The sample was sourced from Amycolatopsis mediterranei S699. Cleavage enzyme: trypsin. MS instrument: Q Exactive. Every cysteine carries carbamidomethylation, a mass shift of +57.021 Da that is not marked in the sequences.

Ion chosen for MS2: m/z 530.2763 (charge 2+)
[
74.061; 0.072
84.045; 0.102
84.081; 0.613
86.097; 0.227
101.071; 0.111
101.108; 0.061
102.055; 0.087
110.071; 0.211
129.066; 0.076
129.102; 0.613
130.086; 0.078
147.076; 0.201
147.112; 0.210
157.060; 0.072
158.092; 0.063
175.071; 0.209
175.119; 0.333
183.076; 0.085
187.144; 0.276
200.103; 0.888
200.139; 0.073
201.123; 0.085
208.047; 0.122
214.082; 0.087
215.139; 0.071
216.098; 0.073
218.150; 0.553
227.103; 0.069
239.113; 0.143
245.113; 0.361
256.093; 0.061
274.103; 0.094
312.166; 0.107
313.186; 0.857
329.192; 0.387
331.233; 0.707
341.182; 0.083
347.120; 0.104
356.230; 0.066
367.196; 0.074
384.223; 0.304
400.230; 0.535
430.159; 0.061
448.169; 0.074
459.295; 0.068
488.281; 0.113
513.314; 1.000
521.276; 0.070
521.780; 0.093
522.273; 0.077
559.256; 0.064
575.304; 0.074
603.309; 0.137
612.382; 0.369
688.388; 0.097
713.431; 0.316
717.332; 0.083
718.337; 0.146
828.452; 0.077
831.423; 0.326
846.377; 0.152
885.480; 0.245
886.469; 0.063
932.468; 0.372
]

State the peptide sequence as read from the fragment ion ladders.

The uncharged mass of the precursor at m/z 530.2763 (2+) is 1058.538 Da.

y series, C-terminal end first, starting from the mass of water plus a proton (19.018):
y1 175.119: +156.101 = R
y3 329.192: +154.073 = possibly G + P (order not shown)
y4 400.230: +71.038 = A
y5 513.314: +113.084 = L/I
y6 612.382: +99.068 = V
y7 713.431: +101.049 = T
y8 828.452: +115.021 = D
y9 885.480: +57.028 = G
Taking the last y ion from MH+ leaves 174.07 = a mass that would fit S + S

b ions in order from the N-terminus, measured from a proton (1.007):
b2 175.071: +174.064 = a mass that would fit S + S
b4 347.120: +172.049 = possibly D + G (order not shown)
b5 448.169: +101.049 = T

What the steps support is [gap 174.064]GDTVLA[gap 154.073]R; they leave the rest open. L = Leu or Ile.

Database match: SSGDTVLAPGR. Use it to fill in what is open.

SS weighs 174.064, for the gap of 174.064.
PG weighs 154.074, for the gap of 154.073.
Peptide mass: 1058.536 Da (calculated).

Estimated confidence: 99%
Fragment annotation:
| m/z | ion |
|---|---|
| 74.061 | T immonium |
| 86.097 | L/I immonium |
| 147.076 | a2 |
| 157.060 | b2-H2O |
| 158.092 | y1-NH3 |
| 175.071 | b2 |
| 175.119 | y1 |
| 214.082 | b3-H2O |
| 256.093 | int(GDT-H2O) |
| 274.103 | int(GDT) |
| 312.166 | y3-NH3 |
| 329.192 | y3 |
| 347.120 | b4 |
| 400.230 | y4 |
| 430.159 | b5-H2O |
| 448.169 | b5 |
| 513.314 | y5 |
| 612.382 | y6 |
| 713.431 | y7 |
| 828.452 | y8 |
| 885.480 | y9 |
Likely co-fragmented peptide: KTLDDIAER [z=2] - y4 488.281, y5 603.309, y6 718.337, y7 831.423, y8 932.468